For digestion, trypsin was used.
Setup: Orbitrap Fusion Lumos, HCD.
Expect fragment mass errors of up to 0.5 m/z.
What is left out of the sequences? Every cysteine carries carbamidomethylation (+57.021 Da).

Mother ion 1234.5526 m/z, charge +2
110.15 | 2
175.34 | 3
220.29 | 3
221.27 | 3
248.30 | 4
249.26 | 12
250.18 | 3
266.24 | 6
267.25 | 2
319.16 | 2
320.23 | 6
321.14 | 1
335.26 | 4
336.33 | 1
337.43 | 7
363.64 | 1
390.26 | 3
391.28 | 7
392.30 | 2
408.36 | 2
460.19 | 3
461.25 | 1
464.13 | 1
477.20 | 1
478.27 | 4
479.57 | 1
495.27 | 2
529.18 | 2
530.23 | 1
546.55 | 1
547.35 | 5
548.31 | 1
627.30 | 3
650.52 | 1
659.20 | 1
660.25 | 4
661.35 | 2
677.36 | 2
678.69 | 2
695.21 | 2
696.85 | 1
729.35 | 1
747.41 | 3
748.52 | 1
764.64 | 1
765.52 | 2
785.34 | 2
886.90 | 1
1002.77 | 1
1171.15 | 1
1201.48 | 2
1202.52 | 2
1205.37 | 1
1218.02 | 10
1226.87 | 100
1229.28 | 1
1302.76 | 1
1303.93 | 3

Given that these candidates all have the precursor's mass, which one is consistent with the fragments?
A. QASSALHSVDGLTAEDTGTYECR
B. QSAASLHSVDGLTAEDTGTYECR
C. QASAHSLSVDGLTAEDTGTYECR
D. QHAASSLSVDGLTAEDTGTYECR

Answer D: QHAASSLSVDGLTAEDTGTYECR.

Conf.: 0.99
Explained peaks:
249.26,b2-NH3
391.28,b4-NH3
337.43,b3
320.23,b3-NH3
266.24,b2
248.30,b2-H2O
335.26,y2
478.27,b5-NH3
390.26,b4-H2O
175.34,y1
627.30,y4
408.36,b4
495.27,b5
392.30,b4-NH3 13C